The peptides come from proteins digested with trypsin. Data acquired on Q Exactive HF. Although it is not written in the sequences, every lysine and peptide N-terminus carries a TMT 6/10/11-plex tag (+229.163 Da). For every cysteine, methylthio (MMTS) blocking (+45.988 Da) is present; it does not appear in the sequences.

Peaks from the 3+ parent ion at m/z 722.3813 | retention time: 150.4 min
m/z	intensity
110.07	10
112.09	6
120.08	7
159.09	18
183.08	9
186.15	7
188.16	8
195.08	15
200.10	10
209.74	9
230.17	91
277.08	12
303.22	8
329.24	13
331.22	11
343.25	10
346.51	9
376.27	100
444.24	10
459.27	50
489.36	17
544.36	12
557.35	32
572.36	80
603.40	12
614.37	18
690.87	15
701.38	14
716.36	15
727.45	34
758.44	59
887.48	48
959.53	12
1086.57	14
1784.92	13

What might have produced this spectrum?
TQLWEAQAEM(+15.99)ENIK (0.99)

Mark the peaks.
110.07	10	?
112.09	6	?
120.08	7	?
159.09	18	Imm-W
183.08	9	?
186.15	7	?
188.16	8	?
195.08	15	?
200.10	10	int(AQ)
209.74	9	?
230.17	91	whole tag
277.08	12	int(EM(+15.99))
303.22	8	a1
329.24	13	?
331.22	11	b1
343.25	10	?
346.51	9	?
376.27	100	y1
444.24	10	?
459.27	50	b2
489.36	17	y2
544.36	12	a3
557.35	32	?
572.36	80	b3
603.40	12	y3
614.37	18	?
690.87	15	?
701.38	14	?
716.36	15	?
727.45	34	?
758.44	59	b4
887.48	48	b5
959.53	12	?
1086.57	14	b7
1784.92	13	?

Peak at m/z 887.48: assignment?
Peak m/z 887.48 -> b5: the first 5 residues (TQLWE), charge 1+.

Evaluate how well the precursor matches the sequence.
Referenced to the computed m/z of 722.3819, the error is -0.9 ppm.